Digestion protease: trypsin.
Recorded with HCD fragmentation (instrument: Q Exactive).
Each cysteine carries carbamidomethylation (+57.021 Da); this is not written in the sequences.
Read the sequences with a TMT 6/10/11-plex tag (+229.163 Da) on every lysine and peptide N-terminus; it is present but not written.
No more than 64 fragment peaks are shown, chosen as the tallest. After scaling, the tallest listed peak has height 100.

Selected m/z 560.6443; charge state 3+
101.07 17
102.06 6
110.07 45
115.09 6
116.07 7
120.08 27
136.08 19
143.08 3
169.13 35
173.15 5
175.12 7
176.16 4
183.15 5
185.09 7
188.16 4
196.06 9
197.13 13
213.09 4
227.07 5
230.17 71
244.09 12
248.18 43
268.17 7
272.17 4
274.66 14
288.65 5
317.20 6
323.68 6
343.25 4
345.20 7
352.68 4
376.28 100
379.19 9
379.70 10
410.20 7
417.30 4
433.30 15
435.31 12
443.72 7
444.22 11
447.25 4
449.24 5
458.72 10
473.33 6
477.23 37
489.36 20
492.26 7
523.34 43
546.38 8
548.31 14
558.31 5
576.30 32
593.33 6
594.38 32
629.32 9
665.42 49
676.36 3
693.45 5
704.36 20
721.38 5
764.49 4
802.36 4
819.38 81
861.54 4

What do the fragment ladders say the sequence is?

A neutral mass of 1678.911 Da follows from the precursor at m/z 560.6443 with charge 3+.

In the y series, reading runs from the C-terminus and begins at water plus a proton (19.018):
y1 376.28: +357.26 = K(+229.16)
y2 523.34: +147.06 = F
y3 594.38: +71.04 = A
y4 665.42: +71.04 = A
y5 764.49: +99.07 = V
y6 861.54: +97.05 = P
From the final y ion to the whole peptide (MH+): 818.38 = a stretch of undetermined residues

Start at 1.007 (a proton) and follow the b series from the N-terminus:
b1 317.20: +316.19 = S with the terminal +229.16
b2 477.23: +160.03 = C(+57.02)
b3 576.30: +99.07 = V
b4 704.36: +128.06 = Q
b5 819.38: +115.02 = D

The peptide in the match is SCVQDPVAAFK, at 1678.912 Da by calculation.

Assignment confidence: 0.99
Peak labels: 376.28: y1+, 523.34: y2+, 594.38: y3+, 665.42: y4+, 764.49: y5+, 861.54: y6+, 317.20: b1+, 477.23: b2+, 576.30: b3+, 704.36: b4+, 819.38: b5+, 802.36: b5-NH3+, 449.24: a2+, 548.31: a3+, 676.36: a4+, 115.09: int AA-CO, 143.08: int AA, 169.13: int PV-CO, 185.09: int DP-CO, 197.13: int PV, 213.09: int DP, 244.09: int QD, 268.17: int PVA, 101.07: imm(Q), 120.08: imm(F), 230.17: tag ion